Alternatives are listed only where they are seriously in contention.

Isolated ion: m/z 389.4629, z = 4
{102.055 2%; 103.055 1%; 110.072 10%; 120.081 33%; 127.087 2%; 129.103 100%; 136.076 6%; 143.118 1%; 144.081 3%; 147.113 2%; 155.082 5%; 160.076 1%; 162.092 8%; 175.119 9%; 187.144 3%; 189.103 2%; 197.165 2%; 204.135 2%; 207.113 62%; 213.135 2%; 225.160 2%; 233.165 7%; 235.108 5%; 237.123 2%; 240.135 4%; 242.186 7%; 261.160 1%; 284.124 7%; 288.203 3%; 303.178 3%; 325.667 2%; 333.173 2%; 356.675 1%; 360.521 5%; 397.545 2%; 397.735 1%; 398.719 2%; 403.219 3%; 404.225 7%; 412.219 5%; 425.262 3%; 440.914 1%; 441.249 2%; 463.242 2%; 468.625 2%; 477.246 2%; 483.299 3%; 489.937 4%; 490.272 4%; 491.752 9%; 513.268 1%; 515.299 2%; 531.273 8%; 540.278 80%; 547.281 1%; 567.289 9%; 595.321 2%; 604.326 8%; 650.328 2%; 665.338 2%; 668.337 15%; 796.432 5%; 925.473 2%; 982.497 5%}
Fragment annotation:
* 175.119 = y1 +R
* 303.178 = y2 +Q
* 404.225 = y3 +T
* 567.289 = y4 +Y
* 668.337 = y5 +T
* 796.432 = y6 +K
* 398.719 = y6^2+
* 925.473 = y7 +E
* 463.242 = y7^2+
* 982.497 = y8 +G
* 491.752 = y8^2+
* 540.278 = y9^2+ +P
* 360.521 = y9^3+
* 604.326 = y10^2+ +K
* 403.219 = y10^3+
* 440.914 = y11^3+ +L
* 489.937 = y12^3+ +F
* 235.108 = b2 +SF
* 650.328 = y5-H2O
* 325.667 = y5-H2O^2+
* 531.273 = y9-H2O^2+
* 595.321 = y10-H2O^2+
* 207.113 = a2
* 127.087 = internal PG-CO
* 155.082 = internal PG
* 233.165 = internal FL-CO
* 242.186 = internal LK
* 261.160 = internal FL
* 284.124 = internal PGE
* 412.219 = internal KPGE
* 513.268 = internal PGEKT
* 102.055 = imm. E
* 120.081 = imm. F
* 136.076 = imm. Y
* 441.249 = y11^3+ isotope
* 490.272 = y12^3+ isotope
Best candidate: SFLKPGEKTYTQR - 99%
Elemental formula: C70H111N19O21
Calculated mass: 1553.8202 Da
Explained intensity: 66%
Cleavages seen: 12 of 12
Neutral mass: 1553.822 Da
Residues the ladder does not order: none

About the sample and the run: Organism(s): Homo sapiens. Experimental condition: strain: K562; material: cytoplasmic fraction; extract: total protein; method: nanoLC-MS/MS Q Exactive Plus, data-dependent; fraction: unfractionated. The protease used was trypsin. The experiment used HCD for fragmentation.